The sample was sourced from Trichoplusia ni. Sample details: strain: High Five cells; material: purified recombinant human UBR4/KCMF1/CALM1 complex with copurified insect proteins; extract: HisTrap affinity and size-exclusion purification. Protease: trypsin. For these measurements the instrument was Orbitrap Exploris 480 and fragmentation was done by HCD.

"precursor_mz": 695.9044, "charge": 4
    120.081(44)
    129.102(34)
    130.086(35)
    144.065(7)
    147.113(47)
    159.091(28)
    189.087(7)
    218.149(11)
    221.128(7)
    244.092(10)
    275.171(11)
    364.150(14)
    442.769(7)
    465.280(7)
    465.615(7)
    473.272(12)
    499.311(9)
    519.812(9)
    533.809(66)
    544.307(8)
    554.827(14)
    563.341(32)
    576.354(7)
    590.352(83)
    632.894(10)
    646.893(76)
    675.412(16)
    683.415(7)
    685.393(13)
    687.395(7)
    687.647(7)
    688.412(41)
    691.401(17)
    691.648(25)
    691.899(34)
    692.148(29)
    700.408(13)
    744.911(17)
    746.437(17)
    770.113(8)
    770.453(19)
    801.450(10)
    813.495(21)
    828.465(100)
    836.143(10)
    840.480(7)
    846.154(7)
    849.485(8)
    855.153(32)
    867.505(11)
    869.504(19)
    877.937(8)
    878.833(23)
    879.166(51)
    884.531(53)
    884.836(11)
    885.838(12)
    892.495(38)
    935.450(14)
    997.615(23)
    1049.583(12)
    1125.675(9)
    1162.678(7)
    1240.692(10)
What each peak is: 147.113 -> y1, 218.149 -> y2, 275.171 -> y3, 473.272 -> y5, 544.307 -> y6, 700.408 -> y7, 813.495 -> y8, 884.531 -> y9, 442.769 -> y9++, 997.615 -> y10, 499.311 -> y10++, 1125.675 -> y11, 563.341 -> y11++, 1240.692 -> y12, 744.911 -> y14++, 801.450 -> y15++, 533.809 -> b11++, 590.352 -> b12++, 646.893 -> b13++, 465.280 -> b14+++, 828.465 -> b16++, 892.495 -> b17++, 746.437 -> b21+++, 770.113 -> b22+++, 836.143 -> b24+++, 855.153 -> b25+++, 878.833 -> b26+++, 129.102 -> y1-H2O, 130.086 -> y1-NH3, 867.505 -> y9-NH3, 554.827 -> y11-NH3++, 849.485 -> y16-NH3++, 1049.583 -> b11-NH3, 1162.678 -> b12-NH3, 688.412 -> b14-H2O++, 691.401 -> p-H2O++++, 691.648 -> p-NH3++++, 244.092 -> internal DQ, 364.150 -> internal TFD, 120.081 -> immonium F, 465.615 -> b14+++ isotope, 691.899 -> p-NH3++++ isotope, 692.148 -> p-NH3++++ 2nd isotope, 770.453 -> b22+++ isotope, 879.166 -> b26+++ isotope
Hits:
  ARARILAAGGEILTFDQLALRAPTGAK [99%]
Precursor error: +2.3 ppm
Share of listed intensity explained: 85%
Bond coverage: 15 of 26
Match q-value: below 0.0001
Protein: Large ribosomal subunit protein eL18 (LOC113498215, A0A7E5W030)
Residues: 634-660
Residues whose order the peaks leave open: A1-E11, P23-T24